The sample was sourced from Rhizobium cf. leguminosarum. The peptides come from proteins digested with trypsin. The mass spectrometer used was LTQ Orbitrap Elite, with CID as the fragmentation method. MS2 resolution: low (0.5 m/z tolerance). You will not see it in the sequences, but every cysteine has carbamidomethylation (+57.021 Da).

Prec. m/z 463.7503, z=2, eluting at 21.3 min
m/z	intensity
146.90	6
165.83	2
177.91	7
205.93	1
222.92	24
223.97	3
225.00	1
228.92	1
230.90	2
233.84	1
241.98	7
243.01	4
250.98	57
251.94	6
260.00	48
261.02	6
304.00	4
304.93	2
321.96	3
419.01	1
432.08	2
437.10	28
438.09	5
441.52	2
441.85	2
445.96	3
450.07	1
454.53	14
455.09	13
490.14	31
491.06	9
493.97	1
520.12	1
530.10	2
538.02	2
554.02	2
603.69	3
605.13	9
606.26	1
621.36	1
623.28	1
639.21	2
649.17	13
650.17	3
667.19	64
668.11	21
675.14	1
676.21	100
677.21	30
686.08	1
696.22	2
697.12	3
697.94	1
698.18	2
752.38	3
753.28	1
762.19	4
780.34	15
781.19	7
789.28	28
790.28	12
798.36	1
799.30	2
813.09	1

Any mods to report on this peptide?
No modification to report.

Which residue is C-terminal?
Lysine [K].

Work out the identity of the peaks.
676.21 [y6], 667.19 [b6], 250.98 [b2], 260.00 [y2], 490.14 [y4], 677.21 [y6 M+1], 437.10 [b4], 789.28 [y7], 222.92 [a2], 668.11 [b6 M+1], 780.34 [b7], 454.53 [precursor-H2O(2+)], 649.17 [b6-H2O], 790.28 [y7 M+1], 605.13 [y5], 491.06 [y4 M+1], 241.98 [y2-H2O], 781.19 [b7 M+1], 146.90 [y1], 438.09 [b4 M+1], 762.19 [b7-H2O], 304.00 [b3-H2O], 321.96 [b3], 639.21 [a6], 606.26 [y5 M+1]

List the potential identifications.
HLADTELK
Confidence in the match: 99%

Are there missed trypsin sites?
None.

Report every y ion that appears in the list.
y1, y2, y4, y5, y6 and y7.

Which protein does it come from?
Amino acid ABC transporter (A4U53_07850, A0A179BAF7, Rhizobium leguminosarum), residues 152 to 159; number of other genes with the same peptide: 17.